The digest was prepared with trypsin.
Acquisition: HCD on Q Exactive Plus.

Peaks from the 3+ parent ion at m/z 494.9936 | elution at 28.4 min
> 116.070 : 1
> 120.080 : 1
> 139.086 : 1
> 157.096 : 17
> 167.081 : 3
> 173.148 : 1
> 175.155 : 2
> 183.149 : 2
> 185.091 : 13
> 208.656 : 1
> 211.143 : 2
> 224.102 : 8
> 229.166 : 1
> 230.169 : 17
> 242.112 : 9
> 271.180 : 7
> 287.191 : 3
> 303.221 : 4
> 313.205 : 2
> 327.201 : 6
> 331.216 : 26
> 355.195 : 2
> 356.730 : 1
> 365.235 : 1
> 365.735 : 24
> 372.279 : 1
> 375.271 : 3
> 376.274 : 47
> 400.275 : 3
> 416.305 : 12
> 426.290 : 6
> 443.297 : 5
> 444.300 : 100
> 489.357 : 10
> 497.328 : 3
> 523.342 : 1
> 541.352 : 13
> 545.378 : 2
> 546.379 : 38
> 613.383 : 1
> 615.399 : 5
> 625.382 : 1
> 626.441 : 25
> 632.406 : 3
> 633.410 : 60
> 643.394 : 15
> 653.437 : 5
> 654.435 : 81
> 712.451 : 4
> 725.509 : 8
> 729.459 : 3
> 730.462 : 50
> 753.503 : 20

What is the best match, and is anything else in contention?
[TMT6plex]-TIPIVPSGIK[TMT6plex]
How sure: 0.99

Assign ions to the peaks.
157.096,internal PS-CO
167.081,internal PS-H2O
183.149,internal IP-CO
185.091,internal PS
211.143,internal IP
224.102,internal PSG-H2O
230.169,cleaved tag
242.112,internal PSG
303.221,a1
331.216,b1
355.195,internal PSGI
356.730,y5-H2O(2+)
365.735,y5(2+)
376.274,y1
416.305,a2
426.290,b2-H2O
444.300,b2
489.357,y2
523.342,b3-H2O
541.352,b3
546.379,y3
615.399,y4-H2O
626.441,a4
633.410,y4
654.435,b4
712.451,y5-H2O
725.509,a5
730.462,y5
753.503,b5

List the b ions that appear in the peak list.
b1, b2, b3, b4 and b5.

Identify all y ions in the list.
y1, y2, y3, y4 and y5.

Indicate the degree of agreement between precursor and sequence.
The theoretical m/z is 494.9935, which gives an error of +0.2 ppm.